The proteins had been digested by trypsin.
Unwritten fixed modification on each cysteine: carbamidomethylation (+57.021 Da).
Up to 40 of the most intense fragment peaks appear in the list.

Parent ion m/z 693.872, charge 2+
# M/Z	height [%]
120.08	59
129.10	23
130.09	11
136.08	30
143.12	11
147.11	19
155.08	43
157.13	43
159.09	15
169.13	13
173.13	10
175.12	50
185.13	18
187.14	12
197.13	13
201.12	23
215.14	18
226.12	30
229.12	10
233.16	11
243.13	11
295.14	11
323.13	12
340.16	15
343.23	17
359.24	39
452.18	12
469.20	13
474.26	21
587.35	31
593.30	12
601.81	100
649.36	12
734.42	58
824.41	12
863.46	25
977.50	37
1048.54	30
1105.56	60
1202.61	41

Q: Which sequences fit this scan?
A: ALPGANEFLDALR, 99%

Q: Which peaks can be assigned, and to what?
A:
601.81	y11++
1105.56	y10
120.08	imm(F)
734.42	y6
175.12	y1
155.08	int(PG)
157.13	a2
1202.61	y11
359.24	y3
977.50	y8
587.35	y5
1048.54	y9
226.12	int(PGA)
863.46	y7
201.12	int(LD-CO)
474.26	y4
185.13	b2
340.16	int(PGAN)
469.20	int(PGANE)
593.30	y11-NH3++
229.12	int(LD)

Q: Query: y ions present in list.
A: y1, y3, y4, y5, y6, y7, y8, y9, y10 and y11.

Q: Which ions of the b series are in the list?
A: b2.

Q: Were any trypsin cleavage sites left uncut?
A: Count: 0.

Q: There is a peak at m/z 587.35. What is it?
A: The m/z 587.35 peak is y5, meaning the last 5 residues (LDALR), charge 1+.